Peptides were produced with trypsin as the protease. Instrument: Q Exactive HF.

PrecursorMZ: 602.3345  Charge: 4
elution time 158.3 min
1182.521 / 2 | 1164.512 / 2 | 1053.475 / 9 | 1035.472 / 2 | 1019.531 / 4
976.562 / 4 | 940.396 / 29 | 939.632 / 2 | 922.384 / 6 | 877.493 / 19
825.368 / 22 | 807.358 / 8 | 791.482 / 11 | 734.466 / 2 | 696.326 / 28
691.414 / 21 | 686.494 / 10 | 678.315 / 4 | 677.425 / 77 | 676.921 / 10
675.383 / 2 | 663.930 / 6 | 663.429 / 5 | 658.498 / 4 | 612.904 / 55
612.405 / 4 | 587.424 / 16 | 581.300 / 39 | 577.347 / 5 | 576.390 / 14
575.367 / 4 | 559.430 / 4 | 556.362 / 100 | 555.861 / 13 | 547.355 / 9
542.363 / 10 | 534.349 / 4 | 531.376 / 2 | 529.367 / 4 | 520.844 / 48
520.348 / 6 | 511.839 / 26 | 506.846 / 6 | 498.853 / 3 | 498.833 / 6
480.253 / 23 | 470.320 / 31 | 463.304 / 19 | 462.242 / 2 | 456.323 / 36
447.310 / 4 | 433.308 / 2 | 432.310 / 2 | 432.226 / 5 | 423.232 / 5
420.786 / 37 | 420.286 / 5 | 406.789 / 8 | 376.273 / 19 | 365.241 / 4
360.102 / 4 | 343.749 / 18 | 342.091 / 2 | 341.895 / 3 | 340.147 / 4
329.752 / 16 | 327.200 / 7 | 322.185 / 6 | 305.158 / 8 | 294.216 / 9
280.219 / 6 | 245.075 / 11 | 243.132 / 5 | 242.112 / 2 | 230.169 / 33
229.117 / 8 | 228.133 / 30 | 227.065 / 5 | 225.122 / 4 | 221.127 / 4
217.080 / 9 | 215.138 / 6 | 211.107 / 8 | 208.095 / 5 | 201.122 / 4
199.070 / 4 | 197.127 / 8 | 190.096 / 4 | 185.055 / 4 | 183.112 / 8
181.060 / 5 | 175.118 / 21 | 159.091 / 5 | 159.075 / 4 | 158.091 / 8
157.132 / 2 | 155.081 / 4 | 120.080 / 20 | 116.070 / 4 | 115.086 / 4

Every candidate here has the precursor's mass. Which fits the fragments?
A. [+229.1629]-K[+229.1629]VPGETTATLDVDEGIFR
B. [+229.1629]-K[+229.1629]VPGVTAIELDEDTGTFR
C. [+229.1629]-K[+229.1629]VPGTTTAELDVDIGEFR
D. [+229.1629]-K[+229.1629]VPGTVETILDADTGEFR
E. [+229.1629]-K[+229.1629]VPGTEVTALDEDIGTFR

The answer is B.

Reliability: almost certain, 99%
Peak labels:
120.08 immonium F
155.08 int(PG)
158.09 y1-NH3
159.08 int(TG)
175.12 y1
183.11 int(VT-H2O)
197.13 int(VP)
199.07 int(DT-H2O)
201.12 int(VT)
215.14 int(IE-CO)
217.08 int(DT)
225.12 int(IE-H2O)
227.07 int(DE-H2O)
229.12 int(LD)
230.17 cleaved tag
243.13 int(IE)
245.08 int(DE)
294.22 b1++
305.16 y2-NH3
322.19 y2
342.09 int(DED-H2O)
343.75 b2++
360.10 int(DED)
420.79 b4++
423.23 y3
462.24 y4-H2O
470.32 b5++
480.25 y4
511.84 b6-H2O++
520.84 b6++
547.36 b7-H2O++
556.36 b7++
559.43 a1
581.30 y5
587.42 b1
612.90 b8++
658.50 a2
677.43 b9++
678.32 y6-H2O
686.49 b2
696.33 y6
791.48 b11++
807.36 y7-H2O
825.37 y7
922.38 y8-H2O
939.63 b5
940.40 y8
1035.47 y9-H2O
1053.48 y9
1164.51 y10-H2O
1182.52 y10